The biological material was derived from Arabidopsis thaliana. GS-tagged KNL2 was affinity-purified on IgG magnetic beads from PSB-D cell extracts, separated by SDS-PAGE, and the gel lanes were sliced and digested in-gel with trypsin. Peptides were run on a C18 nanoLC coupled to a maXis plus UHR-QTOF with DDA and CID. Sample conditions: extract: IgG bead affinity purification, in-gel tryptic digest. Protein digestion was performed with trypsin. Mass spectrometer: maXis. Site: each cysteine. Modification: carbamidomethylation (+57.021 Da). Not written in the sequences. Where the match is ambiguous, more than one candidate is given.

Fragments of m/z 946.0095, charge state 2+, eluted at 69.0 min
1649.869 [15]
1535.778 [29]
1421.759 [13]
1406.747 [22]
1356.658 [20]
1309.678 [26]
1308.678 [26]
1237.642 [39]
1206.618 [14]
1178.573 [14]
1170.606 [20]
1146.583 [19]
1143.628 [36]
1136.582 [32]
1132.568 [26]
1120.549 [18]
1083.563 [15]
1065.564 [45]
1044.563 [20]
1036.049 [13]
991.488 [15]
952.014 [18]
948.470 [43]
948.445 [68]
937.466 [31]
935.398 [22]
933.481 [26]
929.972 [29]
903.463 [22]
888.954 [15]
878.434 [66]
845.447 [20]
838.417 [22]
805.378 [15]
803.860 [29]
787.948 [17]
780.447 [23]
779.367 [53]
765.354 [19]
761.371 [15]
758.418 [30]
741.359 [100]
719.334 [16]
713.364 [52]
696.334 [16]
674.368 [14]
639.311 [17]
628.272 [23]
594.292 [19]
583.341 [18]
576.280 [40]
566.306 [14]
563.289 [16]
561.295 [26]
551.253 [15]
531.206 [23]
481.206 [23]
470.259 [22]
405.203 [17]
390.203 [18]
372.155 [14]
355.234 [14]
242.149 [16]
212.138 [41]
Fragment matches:
* 405.203 = y3
* 561.295 = y5
* 1065.564 = y9
* 1136.582 = y10
* 1237.642 = y11
* 1308.678 = y12
* 1421.759 = y13
* 1649.869 = y15
* 242.149 = b2
* 355.234 = b3
* 470.259 = b4
* 583.341 = b5
* 1309.678 = y12 M+1
Suggested sequence: LQLDIATAYDLIGVETR
Confidence: confident
Molecular formula: C84H139N21O28
Explained intensity: 19%
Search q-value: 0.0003
Precursor neutral mass: 1890.004 Da
Residues the ladder does not order: L1-Q2, Y9-I12, G13-V14, E15-R17